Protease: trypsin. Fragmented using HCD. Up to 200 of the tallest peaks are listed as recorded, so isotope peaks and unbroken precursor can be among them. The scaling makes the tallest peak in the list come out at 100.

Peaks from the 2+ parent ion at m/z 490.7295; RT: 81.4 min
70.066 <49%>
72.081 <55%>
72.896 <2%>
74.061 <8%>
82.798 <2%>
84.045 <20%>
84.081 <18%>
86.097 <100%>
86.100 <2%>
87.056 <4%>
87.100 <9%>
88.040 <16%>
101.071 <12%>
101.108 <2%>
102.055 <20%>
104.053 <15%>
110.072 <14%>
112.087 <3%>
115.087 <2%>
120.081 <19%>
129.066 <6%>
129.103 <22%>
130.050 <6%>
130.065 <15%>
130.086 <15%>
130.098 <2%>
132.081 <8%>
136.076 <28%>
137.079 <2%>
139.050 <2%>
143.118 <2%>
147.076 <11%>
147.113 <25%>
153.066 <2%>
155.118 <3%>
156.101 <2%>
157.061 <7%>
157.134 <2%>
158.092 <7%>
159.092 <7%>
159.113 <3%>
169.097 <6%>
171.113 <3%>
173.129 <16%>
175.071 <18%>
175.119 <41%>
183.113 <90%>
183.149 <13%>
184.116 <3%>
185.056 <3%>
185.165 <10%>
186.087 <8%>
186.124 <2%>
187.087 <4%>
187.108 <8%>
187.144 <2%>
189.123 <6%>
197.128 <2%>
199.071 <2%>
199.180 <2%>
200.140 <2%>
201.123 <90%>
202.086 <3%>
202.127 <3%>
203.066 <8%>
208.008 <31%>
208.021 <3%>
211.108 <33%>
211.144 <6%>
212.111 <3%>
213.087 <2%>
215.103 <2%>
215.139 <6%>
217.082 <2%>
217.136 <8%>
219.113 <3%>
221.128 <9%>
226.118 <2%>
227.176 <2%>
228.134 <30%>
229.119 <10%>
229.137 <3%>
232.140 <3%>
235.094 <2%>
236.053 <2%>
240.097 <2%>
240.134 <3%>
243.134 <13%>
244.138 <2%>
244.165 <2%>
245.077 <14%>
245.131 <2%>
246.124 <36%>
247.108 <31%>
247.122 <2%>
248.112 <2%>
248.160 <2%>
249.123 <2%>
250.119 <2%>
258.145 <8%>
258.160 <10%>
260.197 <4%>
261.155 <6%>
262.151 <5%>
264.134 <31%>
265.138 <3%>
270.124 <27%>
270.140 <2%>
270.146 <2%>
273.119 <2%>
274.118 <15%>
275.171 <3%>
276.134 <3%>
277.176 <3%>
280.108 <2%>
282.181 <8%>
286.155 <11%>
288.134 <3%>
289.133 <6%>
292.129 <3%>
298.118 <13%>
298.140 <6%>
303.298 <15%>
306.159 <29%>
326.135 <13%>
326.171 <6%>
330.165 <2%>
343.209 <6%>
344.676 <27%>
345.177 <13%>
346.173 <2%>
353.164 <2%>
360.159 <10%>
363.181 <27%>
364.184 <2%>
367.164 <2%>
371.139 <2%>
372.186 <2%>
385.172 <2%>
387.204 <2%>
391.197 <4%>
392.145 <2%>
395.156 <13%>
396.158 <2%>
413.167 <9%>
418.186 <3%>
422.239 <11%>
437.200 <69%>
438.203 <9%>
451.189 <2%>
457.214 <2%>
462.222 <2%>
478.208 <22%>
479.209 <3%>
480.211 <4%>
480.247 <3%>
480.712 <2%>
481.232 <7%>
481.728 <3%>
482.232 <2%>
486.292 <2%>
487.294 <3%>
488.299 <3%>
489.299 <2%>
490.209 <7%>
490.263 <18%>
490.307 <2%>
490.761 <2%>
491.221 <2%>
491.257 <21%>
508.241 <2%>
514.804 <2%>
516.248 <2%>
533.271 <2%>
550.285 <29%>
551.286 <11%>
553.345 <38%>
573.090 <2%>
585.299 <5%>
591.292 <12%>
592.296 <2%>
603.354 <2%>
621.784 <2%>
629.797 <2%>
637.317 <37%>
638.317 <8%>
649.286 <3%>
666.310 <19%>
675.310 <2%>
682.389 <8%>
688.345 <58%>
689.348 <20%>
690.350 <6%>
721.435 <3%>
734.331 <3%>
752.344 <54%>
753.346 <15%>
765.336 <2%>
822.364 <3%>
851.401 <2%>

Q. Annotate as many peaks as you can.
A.
175.119  y1 +R
306.159  y2 +M
437.200  y3 +M
550.285  y4 +L
637.317  y5 +S
752.344  y6 +D
229.119  b2 +EV
158.092  y1-NH3
289.133  y2-NH3
734.331  y6-H2O
211.108  b2-H2O
326.135  b3-H2O
413.167  b4-H2O
102.055  a1
201.123  a2
72.081  immonium V
84.045  immonium E-H2O
86.097  immonium L/I
88.040  immonium D
104.053  immonium M
112.087  immonium R-NH3
87.100  immonium L/I isotope
202.127  a2 isotope
212.111  b2-H2O isotope
438.203  y3 isotope
551.286  y4 isotope
638.317  y5 isotope
753.346  y6 isotope

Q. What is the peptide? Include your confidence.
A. EVDSLMMR (confident, 99%)

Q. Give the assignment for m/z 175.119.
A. Identity of m/z 175.119: y1 - the last residue (R), charge 1+.

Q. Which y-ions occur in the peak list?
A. y1, y2, y3, y4, y5 and y6.